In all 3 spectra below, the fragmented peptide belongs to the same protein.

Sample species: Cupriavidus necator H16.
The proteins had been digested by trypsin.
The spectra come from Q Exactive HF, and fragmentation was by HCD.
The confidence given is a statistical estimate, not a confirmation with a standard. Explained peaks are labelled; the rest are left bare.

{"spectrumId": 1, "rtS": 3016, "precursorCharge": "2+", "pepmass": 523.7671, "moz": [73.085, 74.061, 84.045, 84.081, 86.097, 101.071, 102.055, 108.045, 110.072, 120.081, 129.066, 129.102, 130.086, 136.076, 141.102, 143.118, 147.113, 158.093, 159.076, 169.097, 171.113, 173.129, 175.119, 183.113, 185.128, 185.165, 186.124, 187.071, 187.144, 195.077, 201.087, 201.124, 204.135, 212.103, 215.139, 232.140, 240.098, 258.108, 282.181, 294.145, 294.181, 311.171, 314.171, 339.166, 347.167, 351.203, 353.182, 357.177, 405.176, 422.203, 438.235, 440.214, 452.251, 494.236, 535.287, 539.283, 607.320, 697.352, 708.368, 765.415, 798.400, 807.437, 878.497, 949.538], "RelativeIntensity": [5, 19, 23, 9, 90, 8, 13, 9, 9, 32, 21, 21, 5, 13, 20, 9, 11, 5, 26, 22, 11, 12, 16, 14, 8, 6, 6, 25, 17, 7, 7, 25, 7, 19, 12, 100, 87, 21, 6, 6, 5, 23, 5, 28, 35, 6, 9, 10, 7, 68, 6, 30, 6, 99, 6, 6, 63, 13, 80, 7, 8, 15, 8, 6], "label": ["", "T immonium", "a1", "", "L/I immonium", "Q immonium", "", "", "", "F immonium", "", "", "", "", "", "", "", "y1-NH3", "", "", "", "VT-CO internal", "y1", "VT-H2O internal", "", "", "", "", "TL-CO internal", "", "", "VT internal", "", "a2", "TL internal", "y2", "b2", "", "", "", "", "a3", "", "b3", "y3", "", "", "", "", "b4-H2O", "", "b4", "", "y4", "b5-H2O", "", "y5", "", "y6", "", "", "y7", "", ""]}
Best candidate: [Gln->pyro-Glu]-QQVTLFDGR
Certainty: high, 99%
Likely interfering peptide: DAAVLAEVTGTTSFGK/3 at m/z 522.94, with y1 147.11, b2 187.07, y2 204.14, b3 258.11, y3 351.20, b4 357.18, y4 438.24, y5 539.28, y7 697.35, y8 798.40

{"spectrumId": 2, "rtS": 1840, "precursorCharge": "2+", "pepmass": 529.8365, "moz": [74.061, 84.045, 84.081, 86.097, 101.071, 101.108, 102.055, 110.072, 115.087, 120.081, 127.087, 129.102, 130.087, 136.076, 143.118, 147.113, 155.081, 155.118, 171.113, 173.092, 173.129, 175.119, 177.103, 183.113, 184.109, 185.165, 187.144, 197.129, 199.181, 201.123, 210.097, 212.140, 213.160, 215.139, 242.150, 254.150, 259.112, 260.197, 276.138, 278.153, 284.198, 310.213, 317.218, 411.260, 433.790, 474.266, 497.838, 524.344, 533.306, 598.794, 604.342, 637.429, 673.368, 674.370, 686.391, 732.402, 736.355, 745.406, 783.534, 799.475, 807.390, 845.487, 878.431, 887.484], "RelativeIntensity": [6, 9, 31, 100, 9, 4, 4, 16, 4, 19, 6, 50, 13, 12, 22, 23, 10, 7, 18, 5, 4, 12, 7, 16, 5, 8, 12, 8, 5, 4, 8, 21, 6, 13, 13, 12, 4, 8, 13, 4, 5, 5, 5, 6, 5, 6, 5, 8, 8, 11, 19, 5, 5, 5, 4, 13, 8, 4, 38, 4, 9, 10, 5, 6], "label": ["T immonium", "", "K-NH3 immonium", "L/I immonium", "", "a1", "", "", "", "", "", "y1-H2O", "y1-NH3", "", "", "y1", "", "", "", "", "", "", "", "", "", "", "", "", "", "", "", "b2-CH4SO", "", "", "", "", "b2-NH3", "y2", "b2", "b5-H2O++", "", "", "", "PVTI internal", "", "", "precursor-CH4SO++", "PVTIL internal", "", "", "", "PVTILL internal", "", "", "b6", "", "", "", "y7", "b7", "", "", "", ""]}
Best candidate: KM[Oxidation]PVTILLK
Certainty: high, 99%
Likely interfering peptide: ITLQATTVGR/2 at m/z 530.31, with y1 175.12, b2 215.14, y5 533.31, y6 604.34, y7 732.40, y8 845.49

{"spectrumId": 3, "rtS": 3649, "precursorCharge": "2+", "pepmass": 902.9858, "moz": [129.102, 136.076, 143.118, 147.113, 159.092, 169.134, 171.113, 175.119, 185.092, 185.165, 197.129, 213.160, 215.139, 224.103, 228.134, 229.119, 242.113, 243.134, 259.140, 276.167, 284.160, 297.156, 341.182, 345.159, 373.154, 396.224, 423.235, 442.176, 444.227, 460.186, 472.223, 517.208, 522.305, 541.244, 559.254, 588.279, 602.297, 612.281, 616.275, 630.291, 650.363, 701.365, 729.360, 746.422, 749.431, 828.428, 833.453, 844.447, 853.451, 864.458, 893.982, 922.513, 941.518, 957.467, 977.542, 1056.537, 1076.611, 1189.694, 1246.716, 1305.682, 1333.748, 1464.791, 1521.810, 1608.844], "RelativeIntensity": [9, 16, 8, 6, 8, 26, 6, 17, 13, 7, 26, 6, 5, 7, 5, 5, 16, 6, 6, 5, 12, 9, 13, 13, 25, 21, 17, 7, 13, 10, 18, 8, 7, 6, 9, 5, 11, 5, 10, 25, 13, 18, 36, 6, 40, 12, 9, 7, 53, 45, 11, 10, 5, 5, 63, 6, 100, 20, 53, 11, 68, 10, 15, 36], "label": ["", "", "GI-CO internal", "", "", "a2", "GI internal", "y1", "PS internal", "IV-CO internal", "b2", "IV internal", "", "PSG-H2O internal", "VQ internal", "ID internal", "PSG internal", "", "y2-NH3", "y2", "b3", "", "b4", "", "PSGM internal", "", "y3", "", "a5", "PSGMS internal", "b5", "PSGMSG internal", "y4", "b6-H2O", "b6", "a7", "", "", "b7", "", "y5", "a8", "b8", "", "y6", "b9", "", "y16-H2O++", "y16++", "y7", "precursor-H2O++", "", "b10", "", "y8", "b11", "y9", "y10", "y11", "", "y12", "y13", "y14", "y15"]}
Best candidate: VPSGMSGIVIDVQVFTR
Certainty: high, 99%

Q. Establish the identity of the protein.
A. DNA-directed RNA polymerase subunit beta (rpoB, Q0K606).

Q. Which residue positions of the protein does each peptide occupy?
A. KMPVTILLK (206-214), VPSGMSGIVIDVQVFTR (926-942), QQVTLFDGR (1234-1242).

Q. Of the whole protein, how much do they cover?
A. Residues covered: 35; residues in the protein: 1368; coverage: 3%.